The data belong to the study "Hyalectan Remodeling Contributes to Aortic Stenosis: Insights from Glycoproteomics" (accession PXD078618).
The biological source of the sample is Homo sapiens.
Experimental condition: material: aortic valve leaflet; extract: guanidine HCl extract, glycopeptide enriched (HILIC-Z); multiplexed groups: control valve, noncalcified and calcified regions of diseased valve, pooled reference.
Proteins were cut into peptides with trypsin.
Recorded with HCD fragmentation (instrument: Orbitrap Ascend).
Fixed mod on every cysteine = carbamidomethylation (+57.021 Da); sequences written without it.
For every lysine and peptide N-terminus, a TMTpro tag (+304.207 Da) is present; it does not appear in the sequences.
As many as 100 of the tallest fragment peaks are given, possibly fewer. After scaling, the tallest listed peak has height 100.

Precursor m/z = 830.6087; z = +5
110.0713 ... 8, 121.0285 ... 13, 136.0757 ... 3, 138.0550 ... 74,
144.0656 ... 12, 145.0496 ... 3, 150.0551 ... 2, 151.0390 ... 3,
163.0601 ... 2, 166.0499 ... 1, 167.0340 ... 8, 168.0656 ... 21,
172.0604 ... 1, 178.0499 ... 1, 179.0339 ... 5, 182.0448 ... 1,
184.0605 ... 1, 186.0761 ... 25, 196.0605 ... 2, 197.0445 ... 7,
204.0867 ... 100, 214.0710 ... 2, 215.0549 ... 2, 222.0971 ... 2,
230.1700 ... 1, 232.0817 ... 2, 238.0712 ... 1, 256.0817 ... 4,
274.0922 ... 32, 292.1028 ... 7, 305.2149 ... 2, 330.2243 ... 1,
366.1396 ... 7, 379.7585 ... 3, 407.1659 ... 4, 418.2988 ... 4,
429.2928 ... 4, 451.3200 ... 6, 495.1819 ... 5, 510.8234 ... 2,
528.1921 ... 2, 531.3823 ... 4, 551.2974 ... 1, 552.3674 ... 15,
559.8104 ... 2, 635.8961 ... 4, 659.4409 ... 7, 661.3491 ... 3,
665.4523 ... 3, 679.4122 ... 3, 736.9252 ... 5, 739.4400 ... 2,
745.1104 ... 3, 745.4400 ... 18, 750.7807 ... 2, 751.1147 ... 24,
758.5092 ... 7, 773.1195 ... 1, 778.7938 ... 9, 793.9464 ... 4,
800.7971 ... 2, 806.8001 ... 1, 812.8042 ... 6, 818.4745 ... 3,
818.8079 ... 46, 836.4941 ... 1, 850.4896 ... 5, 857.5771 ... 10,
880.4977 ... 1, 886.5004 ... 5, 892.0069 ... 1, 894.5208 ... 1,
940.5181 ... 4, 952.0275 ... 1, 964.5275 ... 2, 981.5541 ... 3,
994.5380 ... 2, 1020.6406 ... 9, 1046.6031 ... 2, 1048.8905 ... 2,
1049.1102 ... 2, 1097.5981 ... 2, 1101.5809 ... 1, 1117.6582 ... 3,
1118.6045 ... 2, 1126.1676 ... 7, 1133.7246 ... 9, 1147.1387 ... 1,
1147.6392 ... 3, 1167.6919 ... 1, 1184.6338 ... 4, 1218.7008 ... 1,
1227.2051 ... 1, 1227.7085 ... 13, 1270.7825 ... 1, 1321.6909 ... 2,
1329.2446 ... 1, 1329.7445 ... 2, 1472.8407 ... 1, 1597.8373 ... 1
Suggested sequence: LLQVVYLHSNNITK with an N-glycan of about 1899 Da, composition not settled
Confidence: fairly confident
Annotated peaks: 110.0713 is imm. H, 136.0757 is imm. Y, 138.0550 is oxonium HexNAc fragment, 144.0656 is oxonium HexNAc fragment, 168.0656 is oxonium HexNAc-2H2O, 186.0761 is oxonium HexNAc-H2O, 204.0867 is oxonium HexNAc, 305.2149 is tag ion, 366.1396 is oxonium HexHexNAc, 418.2988 is b1, 451.3200 is y1, 528.1921 is oxonium Hex2HexNAc, 531.3823 is b2, 552.3674 is y2, 635.8961 is b8++, 659.4409 is b3, 665.4523 is y3, 679.4122 is b9++, 750.7807 is Y0+++, 758.5092 is b4, 818.4745 is Y1+++, 857.5771 is b5, 892.0069 is b13-NH3++, 1020.6406 is b6, 1133.7246 is b7, 1227.2051 is Y1++, 1270.7825 is b8